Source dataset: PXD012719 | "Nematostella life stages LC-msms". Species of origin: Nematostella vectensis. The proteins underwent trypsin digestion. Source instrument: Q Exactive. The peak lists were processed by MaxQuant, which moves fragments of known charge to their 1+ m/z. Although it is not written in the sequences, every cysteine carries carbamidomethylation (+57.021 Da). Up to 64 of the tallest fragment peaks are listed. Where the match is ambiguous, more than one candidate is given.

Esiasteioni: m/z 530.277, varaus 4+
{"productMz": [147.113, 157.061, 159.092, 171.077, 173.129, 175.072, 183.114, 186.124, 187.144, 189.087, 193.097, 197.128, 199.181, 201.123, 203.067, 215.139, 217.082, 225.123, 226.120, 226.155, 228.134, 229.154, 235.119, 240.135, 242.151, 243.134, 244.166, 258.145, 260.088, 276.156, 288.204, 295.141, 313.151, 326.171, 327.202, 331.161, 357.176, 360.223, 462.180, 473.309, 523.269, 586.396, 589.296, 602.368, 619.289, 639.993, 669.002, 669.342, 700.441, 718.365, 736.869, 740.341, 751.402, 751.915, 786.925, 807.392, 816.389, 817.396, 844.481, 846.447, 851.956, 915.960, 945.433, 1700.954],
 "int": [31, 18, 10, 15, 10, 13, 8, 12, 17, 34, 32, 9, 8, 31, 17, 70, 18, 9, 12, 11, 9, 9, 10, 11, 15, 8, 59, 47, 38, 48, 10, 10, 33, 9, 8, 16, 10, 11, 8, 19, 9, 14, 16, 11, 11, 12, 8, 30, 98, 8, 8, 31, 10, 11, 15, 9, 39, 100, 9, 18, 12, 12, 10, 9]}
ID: LSSEEAGKLDIEKVEVDEK
Probability: 0.99
Other contenders: none close
Chemical formula: C90H152N22O36
Share of listed intensity explained: 21%
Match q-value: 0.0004
Protein match: Transaldolase (NEMVEDRAFT_v1g177058, A7RF51)
Protein's organism: Nematostella vectensis
Observed mass: 2117.079 Da
Order not shown by the fragments: G7-E12, E15-D17
Assigned peaks: 147.113 -> y1; 276.156 -> y2; 619.289 -> y5; 718.365 -> y6; 846.447 -> y7; 751.402 -> y13++; 786.925 -> y14++; 915.960 -> y16++; 639.993 -> y17+++; 669.002 -> y18+++; 201.123 -> b2; 258.145 -> y2-H2O; 183.114 -> b2-H2O; 173.129 -> a2